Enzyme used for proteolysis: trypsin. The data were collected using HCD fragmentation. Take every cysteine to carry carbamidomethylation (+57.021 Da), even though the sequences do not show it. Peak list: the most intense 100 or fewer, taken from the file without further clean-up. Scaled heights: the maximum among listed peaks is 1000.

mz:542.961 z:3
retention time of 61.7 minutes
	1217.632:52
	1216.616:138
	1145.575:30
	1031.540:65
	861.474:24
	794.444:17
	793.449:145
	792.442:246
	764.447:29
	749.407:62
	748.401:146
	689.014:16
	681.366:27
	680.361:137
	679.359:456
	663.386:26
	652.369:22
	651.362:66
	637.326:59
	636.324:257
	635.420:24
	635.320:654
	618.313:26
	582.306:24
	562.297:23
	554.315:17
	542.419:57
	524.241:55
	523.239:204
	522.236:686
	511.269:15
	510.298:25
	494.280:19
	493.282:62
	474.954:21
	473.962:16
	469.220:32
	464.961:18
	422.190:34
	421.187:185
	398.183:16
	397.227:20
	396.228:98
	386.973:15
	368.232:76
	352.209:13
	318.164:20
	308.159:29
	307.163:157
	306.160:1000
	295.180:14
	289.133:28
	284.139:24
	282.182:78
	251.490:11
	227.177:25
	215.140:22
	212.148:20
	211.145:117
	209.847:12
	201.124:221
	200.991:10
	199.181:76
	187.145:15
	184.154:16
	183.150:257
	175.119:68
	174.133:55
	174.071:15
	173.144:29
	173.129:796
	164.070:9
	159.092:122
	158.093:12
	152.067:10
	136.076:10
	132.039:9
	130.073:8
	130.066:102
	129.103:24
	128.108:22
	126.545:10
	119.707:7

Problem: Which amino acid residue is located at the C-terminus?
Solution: Arginine, R.

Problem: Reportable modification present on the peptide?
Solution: No, none.

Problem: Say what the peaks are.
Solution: y1 +R at 175.12, y2 +M at 306.16, y3 +D at 421.19, y4 +T at 522.24, y5 +I at 635.32, y5^2+ at 318.16, y6 +L at 748.40, y8 +PW at 1031.54, y10 +GG at 1145.58, y11 +A at 1216.62, b2 +TV at 201.12, y1-NH3 at 158.09, y2-NH3 at 289.13, a2 at 173.13, int. PI-CO at 183.15, int. IT-CO at 187.15, int. LI-CO at 199.18, int. PI at 211.15, int. IT at 215.14, int. LI at 227.18, int. PIA at 282.18, int. PW at 284.14, int. PIAGG at 396.23, int. PWL at 397.23, int. GGPW at 398.18, int. PIAGGP at 493.28, imm(W) at 159.09, a2 M+1 at 174.13, int. PI-CO M+1 at 184.15, int. PI M+1 at 212.15, y2 M+1 at 307.16, y3 M+1 at 422.19, y4 M+1 at 523.24, y4 M+2 at 524.24, y5 M+1 at 636.32, y5 M+2 at 637.33, y6 M+1 at 749.41

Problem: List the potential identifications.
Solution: TVPIAGGPWLITDMR
Confidence: very high
Alternatives: none

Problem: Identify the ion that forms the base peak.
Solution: The peak at m/z 306.160 belongs to y2, i.e. the last 2 residues (MR), charge 1+.